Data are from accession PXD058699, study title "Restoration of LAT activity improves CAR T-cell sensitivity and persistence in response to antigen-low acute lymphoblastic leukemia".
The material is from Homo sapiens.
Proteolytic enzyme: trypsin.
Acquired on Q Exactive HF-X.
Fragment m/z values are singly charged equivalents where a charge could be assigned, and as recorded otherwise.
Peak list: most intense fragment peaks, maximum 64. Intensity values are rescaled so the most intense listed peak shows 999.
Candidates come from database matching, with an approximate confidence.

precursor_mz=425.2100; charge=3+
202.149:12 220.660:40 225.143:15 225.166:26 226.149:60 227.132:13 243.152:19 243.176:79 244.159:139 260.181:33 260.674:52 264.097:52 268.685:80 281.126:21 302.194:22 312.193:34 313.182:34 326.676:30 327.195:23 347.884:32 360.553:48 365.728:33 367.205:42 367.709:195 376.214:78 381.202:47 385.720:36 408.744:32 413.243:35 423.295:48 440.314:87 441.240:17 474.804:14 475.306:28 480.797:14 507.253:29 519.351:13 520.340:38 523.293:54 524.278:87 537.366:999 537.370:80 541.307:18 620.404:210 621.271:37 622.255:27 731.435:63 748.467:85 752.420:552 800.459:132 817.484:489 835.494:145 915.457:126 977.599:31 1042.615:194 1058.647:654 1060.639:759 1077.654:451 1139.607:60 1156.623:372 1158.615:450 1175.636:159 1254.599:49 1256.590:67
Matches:
#1 QK[Label:2H(4)]S[Phospho]QT[Phospho]PPR[Label:13C(6)]R[Label:13C(6)] [very strong]
Mods: a SILAC label on K2, phosphorylation on S3, phosphorylation on T5, a heavy SILAC label on R8 and a heavy SILAC label on R9
Formula: C33[13C]12H78[2H]4N18O20P2
Precursor mass error: +0.0 ppm
Intensity explained: 24%
Cleavages seen: 2 of 8
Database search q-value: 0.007
Precursor neutral mass: 1272.608 Da
Ions assigned: y3 (440.31), y3++ (220.66), y4 (537.37), y3-NH3 (423.30), y4-NH3 (520.34), y4-NH3++ (260.67), y5-H3PO4 (620.40), y6-H3PO4 (748.47), y7-H3PO4 (915.46), b2-H2O (243.18), b2-NH3 (244.16)